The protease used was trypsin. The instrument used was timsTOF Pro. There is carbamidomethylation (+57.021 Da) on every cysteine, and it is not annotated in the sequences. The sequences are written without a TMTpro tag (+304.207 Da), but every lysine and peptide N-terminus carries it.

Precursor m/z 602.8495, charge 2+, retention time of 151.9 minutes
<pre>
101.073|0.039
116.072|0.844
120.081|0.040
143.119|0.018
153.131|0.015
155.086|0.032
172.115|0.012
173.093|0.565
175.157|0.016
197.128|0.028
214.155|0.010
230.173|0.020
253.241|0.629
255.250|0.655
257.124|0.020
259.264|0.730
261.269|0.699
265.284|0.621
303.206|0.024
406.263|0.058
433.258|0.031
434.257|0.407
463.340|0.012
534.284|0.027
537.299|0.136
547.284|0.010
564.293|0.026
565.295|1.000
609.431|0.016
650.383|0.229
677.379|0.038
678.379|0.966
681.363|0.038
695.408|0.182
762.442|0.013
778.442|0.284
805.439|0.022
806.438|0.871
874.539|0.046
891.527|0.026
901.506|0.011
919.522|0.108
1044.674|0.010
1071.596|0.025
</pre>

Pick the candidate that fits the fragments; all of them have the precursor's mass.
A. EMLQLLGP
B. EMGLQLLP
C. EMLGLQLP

EMLQLLGP, option A.

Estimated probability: 99%
Fragment ions:
116.072 y(1)+
173.093 y(2)+
406.263 a(1)+
434.257 b(1)+
537.299 a(2)+
547.284 b(2)-H2O+
565.295 b(2)+
650.383 a(3)+
678.379 b(3)+
778.442 a(4)+
806.438 b(4)+
891.527 a(5)+
901.506 b(5)-H2O+
919.522 b(5)+